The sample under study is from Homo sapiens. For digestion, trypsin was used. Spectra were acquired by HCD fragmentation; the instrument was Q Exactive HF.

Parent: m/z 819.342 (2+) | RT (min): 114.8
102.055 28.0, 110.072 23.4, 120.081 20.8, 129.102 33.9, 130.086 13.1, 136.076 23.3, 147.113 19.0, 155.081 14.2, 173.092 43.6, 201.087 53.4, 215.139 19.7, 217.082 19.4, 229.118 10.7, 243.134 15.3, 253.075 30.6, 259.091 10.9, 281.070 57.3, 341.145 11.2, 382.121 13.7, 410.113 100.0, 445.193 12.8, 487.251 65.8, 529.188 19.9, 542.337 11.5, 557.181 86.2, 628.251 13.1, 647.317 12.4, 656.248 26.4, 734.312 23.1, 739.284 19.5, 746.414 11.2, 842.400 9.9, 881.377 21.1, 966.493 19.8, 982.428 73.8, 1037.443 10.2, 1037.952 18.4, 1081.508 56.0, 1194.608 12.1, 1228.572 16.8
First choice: C(pyrocam)HEFVTFSC(cam)PGADK, likely
Precursor neutral mass: 1636.669 Da
Interpreted peaks:
102.055 28.0 "immonium E", 110.072 23.4 "immonium H", 120.081 20.8 "immonium F", 129.102 33.9 "y1-H2O+", 130.086 13.1 "y1-NH3+", 136.076 23.3 "unassigned", 147.113 19.0 "y1+", 155.081 14.2 "int(PG)", 173.092 43.6 "unassigned", 201.087 53.4 "unassigned", 215.139 19.7 "unassigned", 217.082 19.4 "unassigned", 229.118 10.7 "unassigned", 243.134 15.3 "unassigned", 253.075 30.6 "a2+", 259.091 10.9 "unassigned", 281.070 57.3 "b2+", 341.145 11.2 "int(PGAD)", 382.121 13.7 "a3+", 410.113 100.0 "b3+", 445.193 12.8 "unassigned", 487.251 65.8 "y5+", 529.188 19.9 "a4+", 542.337 11.5 "unassigned", 557.181 86.2 "b4+", 628.251 13.1 "a5+", 647.317 12.4 "unassigned", 656.248 26.4 "b5+", 734.312 23.1 "y7+", 739.284 19.5 "b6-H2O+", 746.414 11.2 "unassigned", 842.400 9.9 "unassigned", 881.377 21.1 "y8+", 966.493 19.8 "unassigned", 982.428 73.8 "y9+", 1037.443 10.2 "unassigned", 1037.952 18.4 "unassigned", 1081.508 56.0 "unassigned", 1194.608 12.1 "unassigned", 1228.572 16.8 "y11+"